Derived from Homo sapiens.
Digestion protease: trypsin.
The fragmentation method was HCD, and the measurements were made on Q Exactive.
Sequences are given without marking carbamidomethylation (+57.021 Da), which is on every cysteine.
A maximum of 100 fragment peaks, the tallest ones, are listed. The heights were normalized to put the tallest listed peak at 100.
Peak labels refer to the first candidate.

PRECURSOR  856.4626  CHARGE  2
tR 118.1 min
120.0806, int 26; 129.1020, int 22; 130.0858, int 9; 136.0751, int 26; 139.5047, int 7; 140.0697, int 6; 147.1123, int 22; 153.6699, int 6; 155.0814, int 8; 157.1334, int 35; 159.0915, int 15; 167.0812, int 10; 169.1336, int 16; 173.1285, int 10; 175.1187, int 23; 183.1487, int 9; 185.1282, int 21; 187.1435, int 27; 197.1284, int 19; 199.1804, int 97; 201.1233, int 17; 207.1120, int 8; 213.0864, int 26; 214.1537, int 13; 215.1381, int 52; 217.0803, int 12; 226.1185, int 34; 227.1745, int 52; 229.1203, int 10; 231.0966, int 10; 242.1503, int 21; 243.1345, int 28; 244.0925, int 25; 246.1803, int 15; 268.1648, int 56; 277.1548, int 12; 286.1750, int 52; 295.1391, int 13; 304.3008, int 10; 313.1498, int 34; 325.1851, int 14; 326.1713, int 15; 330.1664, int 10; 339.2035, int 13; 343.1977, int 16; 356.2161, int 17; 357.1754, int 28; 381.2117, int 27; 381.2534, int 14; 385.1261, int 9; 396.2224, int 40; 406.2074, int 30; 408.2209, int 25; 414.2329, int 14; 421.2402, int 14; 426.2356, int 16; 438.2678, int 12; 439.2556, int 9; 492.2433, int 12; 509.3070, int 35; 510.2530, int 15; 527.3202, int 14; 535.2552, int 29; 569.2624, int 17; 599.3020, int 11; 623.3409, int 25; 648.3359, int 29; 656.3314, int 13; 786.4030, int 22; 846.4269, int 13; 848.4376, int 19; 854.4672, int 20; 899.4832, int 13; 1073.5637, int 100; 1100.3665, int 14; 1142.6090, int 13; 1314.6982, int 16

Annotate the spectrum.
* 147.1123 = y1
* 381.2117 = y3
* 510.2530 = y4
* 623.3409 = y5
* 786.4030 = y6
* 899.4832 = y7
* 227.1745 = b2
* 356.2161 = b3
* 129.1020 = y1-H2O
* 130.0858 = y1-NH3
* 201.1233 = y2-NH3
* 492.2433 = y4-H2O
* 439.2556 = b4-H2O
* 199.1804 = a2
* 330.1664 = internal-TID
* 357.1754 = internal-IDQ
* 569.2624 = internal-YLEY
* 136.0751 = Y immonium

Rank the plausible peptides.
LLETIDQLYLEYAK 99%
Likely interfering peptide: AITIAGIPQSIIECVK, 2+, precursor 856.98. Ions: b2 185.1282, y2 246.1803, b3 286.1750, y3 406.2074, b6 527.3202, y4 535.2552, y5 648.3359, y9 1073.5637, y12 1314.6982